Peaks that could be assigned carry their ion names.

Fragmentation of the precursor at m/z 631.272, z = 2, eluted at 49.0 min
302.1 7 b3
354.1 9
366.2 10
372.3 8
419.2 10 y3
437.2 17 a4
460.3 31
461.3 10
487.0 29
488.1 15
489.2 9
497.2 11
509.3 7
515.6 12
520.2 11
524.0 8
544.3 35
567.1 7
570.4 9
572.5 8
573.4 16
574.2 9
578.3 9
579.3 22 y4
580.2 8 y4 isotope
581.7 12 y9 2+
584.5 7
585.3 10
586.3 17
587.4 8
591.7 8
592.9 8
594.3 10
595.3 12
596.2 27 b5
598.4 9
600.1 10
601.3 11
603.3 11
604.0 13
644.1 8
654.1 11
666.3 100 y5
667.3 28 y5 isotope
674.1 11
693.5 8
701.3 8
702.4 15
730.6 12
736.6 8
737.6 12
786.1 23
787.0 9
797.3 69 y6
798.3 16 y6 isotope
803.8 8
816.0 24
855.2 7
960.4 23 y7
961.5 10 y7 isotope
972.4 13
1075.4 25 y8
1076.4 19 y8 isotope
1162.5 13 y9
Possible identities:
  VSDYMSC[Carbamidomethyl]MLR | 0.99
PTMs: carbamidomethylation on C7
Formula: C51H84N14O17S3
Matched intensity: 41%
Cleavages seen: 7 of 9
Protein match: RNA helicase (TCDM_05235, V5BJB5)

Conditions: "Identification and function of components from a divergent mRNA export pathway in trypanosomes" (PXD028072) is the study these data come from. The sample was sourced from Trypanosoma cruzi Dm28c. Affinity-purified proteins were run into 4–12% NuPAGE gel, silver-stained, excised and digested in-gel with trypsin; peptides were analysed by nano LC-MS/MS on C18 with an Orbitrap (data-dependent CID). Sample conditions: strain: Dm28c; treatment: pull-down bait TcSub2. Digestion of the proteins employed trypsin. MS instrument: LTQ Orbitrap XL ETD. Expect fragment mass errors of up to 0.5 m/z.